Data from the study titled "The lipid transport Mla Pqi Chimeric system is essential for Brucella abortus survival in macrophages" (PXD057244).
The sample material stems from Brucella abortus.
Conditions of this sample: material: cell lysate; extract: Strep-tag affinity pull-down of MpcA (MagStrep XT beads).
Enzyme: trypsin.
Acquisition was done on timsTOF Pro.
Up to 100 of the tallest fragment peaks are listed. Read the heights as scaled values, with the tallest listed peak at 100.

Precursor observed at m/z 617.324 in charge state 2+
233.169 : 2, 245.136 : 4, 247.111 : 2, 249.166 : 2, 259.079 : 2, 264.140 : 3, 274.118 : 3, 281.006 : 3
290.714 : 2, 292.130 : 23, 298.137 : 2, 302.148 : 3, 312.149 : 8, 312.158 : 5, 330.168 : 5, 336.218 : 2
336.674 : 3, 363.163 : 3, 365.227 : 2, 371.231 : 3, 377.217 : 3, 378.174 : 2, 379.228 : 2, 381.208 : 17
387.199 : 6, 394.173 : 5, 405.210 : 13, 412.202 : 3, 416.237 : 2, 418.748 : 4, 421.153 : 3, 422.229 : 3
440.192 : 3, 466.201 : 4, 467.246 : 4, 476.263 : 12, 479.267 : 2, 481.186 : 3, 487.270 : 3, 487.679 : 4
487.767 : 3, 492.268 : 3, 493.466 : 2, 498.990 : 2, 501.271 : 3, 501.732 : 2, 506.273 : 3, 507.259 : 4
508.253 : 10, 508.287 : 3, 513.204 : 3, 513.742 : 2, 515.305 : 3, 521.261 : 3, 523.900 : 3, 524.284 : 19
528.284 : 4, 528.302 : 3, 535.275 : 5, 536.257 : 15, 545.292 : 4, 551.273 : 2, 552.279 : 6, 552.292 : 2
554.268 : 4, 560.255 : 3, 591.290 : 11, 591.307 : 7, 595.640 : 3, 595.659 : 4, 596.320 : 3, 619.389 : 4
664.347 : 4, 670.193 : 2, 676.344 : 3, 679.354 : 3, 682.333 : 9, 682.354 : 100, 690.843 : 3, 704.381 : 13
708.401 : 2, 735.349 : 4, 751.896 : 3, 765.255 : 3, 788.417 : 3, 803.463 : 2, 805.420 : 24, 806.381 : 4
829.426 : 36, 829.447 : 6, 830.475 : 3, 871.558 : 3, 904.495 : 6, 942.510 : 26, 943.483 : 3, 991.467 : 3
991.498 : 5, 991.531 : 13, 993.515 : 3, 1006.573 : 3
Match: SGFLFPGFAYK - 90%
Modified residues: none | Molecular formula: C63H84N12O14 | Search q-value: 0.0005 | Taxon: Brucella abortus | Order not fixed by the main ion series: S1-G2, P6-G7, A9-K11
Fragment matches: 274.118 -> b3-H2O; 292.130 -> b3; 302.148 -> FPG internal; 377.217 -> a4; 381.208 -> y3; 387.199 -> b4-H2O; 405.210 -> b4; 524.284 -> a5; 528.284 -> y4; 545.292 -> y9(2+); 552.279 -> b5; 682.354 -> y6; 829.426 -> y7; 942.510 -> y8
Likely interfering peptide: LESVTLDMLGR/2 at m/z 617.33, with 330.168 -> b3; 476.263 -> y4; 591.290 -> y5; 805.420 -> y7; 904.495 -> y8; 991.531 -> y9